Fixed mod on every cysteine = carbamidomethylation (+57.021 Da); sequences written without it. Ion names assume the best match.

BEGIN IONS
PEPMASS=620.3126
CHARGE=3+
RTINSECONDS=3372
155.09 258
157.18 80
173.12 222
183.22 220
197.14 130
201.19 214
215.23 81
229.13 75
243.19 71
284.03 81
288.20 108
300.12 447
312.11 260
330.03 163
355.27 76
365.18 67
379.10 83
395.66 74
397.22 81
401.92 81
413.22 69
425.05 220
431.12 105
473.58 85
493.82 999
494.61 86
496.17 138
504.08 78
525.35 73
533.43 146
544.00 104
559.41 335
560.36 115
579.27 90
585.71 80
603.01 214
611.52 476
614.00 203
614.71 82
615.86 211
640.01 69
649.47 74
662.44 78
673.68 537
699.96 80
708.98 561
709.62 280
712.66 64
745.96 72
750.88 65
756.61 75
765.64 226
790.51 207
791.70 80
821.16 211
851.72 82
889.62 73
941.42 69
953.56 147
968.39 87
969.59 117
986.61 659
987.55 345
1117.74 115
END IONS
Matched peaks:
| m/z | ion |
|---|---|
| 173.12 | a2 |
| 183.22 | b2-H2O |
| 201.19 | b2 |
| 312.11 | b3-H2O |
| 493.82 | y10++ |
| 533.43 | y6 |
| 559.41 | y11++ |
| 614.71 | p-H2O+++ |
| 615.86 | y12++ |
| 662.44 | y7 |
| 673.68 | y13++ |
| 699.96 | y14-H2O++ |
| 708.98 | y14++ |
| 765.64 | y15++ |
| 790.51 | y8 |
| 791.70 | y8 13C |
| 821.16 | y16-H2O++ |
| 889.62 | y9 |
| 969.59 | y10-NH3 |
| 986.61 | y10 |
| 987.55 | y10 13C |
| 1117.74 | y11 |
Leading candidate: EAELADLMPVKENAGSGK
Certainty: confident, 99%
Elemental formula: C78H131N21O29S
Calculated mass: 1857.9142 Da
Bonds covered: 11 of 17

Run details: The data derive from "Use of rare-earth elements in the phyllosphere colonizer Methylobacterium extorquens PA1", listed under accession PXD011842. Sample species: Methylorubrum extorquens PA1. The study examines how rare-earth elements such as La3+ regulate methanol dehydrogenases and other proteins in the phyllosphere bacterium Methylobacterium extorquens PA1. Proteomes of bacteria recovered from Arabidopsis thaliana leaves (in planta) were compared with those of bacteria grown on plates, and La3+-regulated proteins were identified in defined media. Experimental condition: strain: PA1; material: bacterial cells; setting: in planta (Arabidopsis thaliana phyllosphere). The protease here was trypsin. Spectra from Orbitrap Fusion, fragmentation method HCD. Expect fragment mass errors of up to 0.5 m/z.